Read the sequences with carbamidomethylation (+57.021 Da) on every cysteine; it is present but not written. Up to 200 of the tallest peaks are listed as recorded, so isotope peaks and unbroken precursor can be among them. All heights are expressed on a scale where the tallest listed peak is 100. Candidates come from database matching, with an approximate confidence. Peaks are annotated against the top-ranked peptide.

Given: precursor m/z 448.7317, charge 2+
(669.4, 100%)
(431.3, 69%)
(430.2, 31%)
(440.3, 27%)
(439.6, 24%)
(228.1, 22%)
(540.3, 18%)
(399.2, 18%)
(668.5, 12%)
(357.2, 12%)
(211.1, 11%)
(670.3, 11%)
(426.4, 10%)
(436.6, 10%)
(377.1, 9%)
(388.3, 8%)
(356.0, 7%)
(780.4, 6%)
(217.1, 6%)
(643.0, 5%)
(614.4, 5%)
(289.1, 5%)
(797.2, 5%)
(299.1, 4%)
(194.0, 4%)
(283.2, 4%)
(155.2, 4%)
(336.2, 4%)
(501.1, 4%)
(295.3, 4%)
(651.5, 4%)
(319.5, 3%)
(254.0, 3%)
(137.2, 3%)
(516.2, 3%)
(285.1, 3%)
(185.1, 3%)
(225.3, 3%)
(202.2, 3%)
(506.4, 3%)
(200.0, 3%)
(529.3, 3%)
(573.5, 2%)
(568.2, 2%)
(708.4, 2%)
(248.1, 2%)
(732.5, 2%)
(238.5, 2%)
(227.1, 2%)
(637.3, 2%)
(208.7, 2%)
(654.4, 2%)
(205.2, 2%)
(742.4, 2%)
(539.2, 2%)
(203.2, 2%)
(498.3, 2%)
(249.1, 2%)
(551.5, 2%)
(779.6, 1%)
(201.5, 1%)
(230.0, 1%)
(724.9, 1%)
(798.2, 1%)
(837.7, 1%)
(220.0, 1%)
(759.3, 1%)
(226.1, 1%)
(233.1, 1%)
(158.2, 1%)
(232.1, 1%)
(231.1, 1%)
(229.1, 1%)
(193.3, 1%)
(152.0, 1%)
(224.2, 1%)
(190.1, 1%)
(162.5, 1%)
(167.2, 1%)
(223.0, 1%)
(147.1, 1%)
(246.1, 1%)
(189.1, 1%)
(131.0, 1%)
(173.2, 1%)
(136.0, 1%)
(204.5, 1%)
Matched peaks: y1-H2O (137.2), y1 (155.2), b2-NH3 (211.1), b2 (228.1), y2 (283.2), b3 (357.2), y6²⁺ (399.2), precursor-H2O²⁺ (439.6), y4 (540.3), b5 (614.4), y5 (669.4), y5+i (670.3), y6-NH3 (780.4)
Candidate sequences:
1) VQEEQQK(+8.01), probability 0.98
Mass error: -0.2 ppm
Explained intensity: 43%
Backbone bonds with an ion: 5 of 6
Protein: Peptide chain release factor 1 (prfA, A6QIW2)
Protein's organism: Staphylococcus aureus
Stretches of unproven order: E4-Q5

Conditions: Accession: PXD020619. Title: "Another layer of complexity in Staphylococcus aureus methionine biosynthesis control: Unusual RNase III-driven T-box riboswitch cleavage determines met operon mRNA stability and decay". The sample originates from Staphylococcus aureus subsp. aureus str. Newman. Cleavage enzyme: trypsin. Fragment m/z values are accurate only to about 0.5.